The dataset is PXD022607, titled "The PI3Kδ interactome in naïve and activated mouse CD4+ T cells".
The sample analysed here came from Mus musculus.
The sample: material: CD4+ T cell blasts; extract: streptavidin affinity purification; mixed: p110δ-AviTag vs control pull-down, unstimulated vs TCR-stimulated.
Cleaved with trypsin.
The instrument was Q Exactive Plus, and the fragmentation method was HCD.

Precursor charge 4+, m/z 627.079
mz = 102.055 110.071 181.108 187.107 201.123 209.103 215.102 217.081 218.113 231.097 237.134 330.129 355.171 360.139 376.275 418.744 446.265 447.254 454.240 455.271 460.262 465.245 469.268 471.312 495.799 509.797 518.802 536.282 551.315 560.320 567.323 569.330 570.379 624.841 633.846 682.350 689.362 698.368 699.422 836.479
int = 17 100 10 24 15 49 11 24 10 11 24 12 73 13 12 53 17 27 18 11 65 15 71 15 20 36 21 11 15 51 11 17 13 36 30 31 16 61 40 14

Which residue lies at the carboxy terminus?
Q, that is, glutamine.

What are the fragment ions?
y(2) 218.113 | y(3) 355.171 | y(4) 454.240 | y(5) 567.323 | y(6) 682.350 | b(2) 471.312 | b(3) 570.379 | b(4) 699.422 | b(5) 836.479 | b(5)²⁺ 418.744 | b(6)²⁺ 469.268 | b(7)²⁺ 518.802 | b(8)²⁺ 569.330 | b(9)²⁺ 633.846 | b(10)²⁺ 698.368 | b(6)-H2O²⁺ 460.262 | b(7)-H2O²⁺ 509.797 | b(8)-H2O²⁺ 560.320 | b(9)-H2O²⁺ 624.841 | b(10)-H2O²⁺ 689.362 | int HA-CO 181.108 | int DV-CO 187.107 | int TV 201.123 | int HA 209.103 | int DV 215.102 | int TD 217.081 | int TE 231.097 | int VH 237.134 | int DVD 330.129 | int TEE 360.139 | int DLVH 465.245 | imm. E 102.055 | imm. H 110.071

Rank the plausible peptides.
[+229.1629]-LQVEHTVTEEITDVDLVHAQ
Estimated confidence: 99%
Runners-up: none